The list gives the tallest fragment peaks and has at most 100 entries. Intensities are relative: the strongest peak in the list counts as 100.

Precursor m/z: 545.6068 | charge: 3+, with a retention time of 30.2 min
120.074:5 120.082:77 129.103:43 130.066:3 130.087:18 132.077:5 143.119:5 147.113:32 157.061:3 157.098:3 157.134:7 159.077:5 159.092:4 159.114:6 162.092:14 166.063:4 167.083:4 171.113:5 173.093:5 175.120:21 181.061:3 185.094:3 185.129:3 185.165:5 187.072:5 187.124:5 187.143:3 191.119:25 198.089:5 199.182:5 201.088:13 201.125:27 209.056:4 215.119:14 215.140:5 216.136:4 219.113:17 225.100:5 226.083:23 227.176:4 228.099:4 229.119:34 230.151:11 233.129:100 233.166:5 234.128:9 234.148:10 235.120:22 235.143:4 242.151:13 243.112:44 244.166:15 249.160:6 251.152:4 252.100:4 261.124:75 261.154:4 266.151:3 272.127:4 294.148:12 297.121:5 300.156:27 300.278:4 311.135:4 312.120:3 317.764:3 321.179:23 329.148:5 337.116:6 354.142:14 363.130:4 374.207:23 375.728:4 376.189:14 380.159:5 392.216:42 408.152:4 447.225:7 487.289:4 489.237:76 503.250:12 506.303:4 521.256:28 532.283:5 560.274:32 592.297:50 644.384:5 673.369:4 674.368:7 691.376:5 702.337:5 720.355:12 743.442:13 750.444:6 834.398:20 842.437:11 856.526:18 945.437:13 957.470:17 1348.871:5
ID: [+42.0106]-AFLDALQNQAEASSK (prob. 0.90)
Theoretical neutral mass: 1633.7948 Da | Precursor error: +2.3 ppm | Matched intensity: 66% | Protein match: Heat shock protein 75 kDa, mitochondrial (TRAP1, Q12931) | Position in protein: 182-196 | Order not shown by the fragments: A1-F2, L6-Q7
Labelled peaks: 120.08 (imm. F), 129.10 (y1-H2O), 130.09 (y1-NH3), 147.11 (y1), 157.13 (int AL-CO), 159.08 (int AS), 173.09 (int AE-CO), 185.13 (int AL), 187.07 (int DA), 201.09 (int AE), 201.13 (int LD-CO), 216.14 (y2-H2O), 229.12 (int LD), 233.13 (a2), 234.15 (y2), 242.15 (int LQ), 243.11 (b2-H2O), 261.12 (b2), 272.13 (int AEA), 300.16 (int LDA), 311.14 (int QAE-H2O), 321.18 (y3), 329.15 (int QAE), 374.21 (b3), 376.19 (int FLD), 392.22 (y4), 447.23 (int FLDA), 489.24 (b4), 503.25 (y5-H2O), 521.26 (y5), 532.28 (a5), 560.27 (b5), 592.30 (y6), 720.36 (y7), 834.40 (y8), 945.44 (y9-NH3)

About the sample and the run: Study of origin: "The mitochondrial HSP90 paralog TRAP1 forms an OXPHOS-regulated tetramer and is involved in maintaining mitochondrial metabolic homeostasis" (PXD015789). organism=Homo sapiens. Conditions of this sample: strain: HEK293T; material: mitochondrial lysate pull-down; treatment: bait: TRAP1 wild type. The peptides result from digestion with trypsin. Spectra were acquired by HCD fragmentation; the instrument was Q Exactive.